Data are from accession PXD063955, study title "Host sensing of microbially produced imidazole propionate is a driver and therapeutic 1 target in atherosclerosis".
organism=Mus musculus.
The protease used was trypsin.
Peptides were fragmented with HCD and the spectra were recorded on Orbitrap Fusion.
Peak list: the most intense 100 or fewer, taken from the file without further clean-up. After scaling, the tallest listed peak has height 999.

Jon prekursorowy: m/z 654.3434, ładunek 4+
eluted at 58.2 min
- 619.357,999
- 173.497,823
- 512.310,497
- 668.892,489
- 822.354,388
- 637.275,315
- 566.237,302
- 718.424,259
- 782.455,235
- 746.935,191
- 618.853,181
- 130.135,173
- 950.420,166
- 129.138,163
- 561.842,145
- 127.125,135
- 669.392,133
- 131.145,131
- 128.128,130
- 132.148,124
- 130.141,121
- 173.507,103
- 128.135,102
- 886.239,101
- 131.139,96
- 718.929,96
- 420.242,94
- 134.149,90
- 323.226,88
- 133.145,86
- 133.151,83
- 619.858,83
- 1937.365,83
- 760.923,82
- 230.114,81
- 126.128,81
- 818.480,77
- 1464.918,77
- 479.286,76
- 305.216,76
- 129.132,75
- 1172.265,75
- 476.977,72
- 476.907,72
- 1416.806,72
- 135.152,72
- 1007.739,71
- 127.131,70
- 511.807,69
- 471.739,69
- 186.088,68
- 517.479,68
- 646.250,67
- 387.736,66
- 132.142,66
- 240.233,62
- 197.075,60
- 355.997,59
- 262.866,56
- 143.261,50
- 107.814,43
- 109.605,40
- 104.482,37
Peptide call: [+304.2071]-DGNK[+304.2071]VDVVGATQGQAGSC[+57.0215]SR - 99%
PTMs: a TMTpro tag on the N-terminus, a TMTpro tag on K4 and carbamidomethylation on C18
Chemical formula: C94[13C]14H182N30[15N]4O38S
Calculated monoisotopic mass: 2613.3426 Da
Error: +0.7 ppm
Bond coverage: 12 of 19
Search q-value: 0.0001
From protein: Eukaryotic translation initiation factor 4B (Eif4b, Q8BGD9)
Residues: 526-545
Protein's organism: Mus musculus
Annotation:
  126.128 reporter
  127.125 reporter
  127.131 reporter
  128.128 reporter
  128.135 reporter
  129.132 reporter
  129.138 reporter
  130.135 reporter
  130.141 reporter
  131.139 reporter
  131.145 reporter
  132.142 reporter
  132.148 reporter
  133.145 reporter
  133.151 reporter
  134.149 reporter
  135.152 reporter
  186.088 internal QG
  230.114 internal TQ
  305.216 cleaved tag
  420.242 b1
  512.310 b4++
  561.842 b5++
  566.237 y5
  619.357 b6++
  619.858 b6++ isotope
  637.275 y6
  668.892 b7++
  669.392 b7++ isotope
  718.424 b8++
  718.929 b8++ isotope
  746.935 b9++
  782.455 b10++
  822.354 y8
  950.420 y9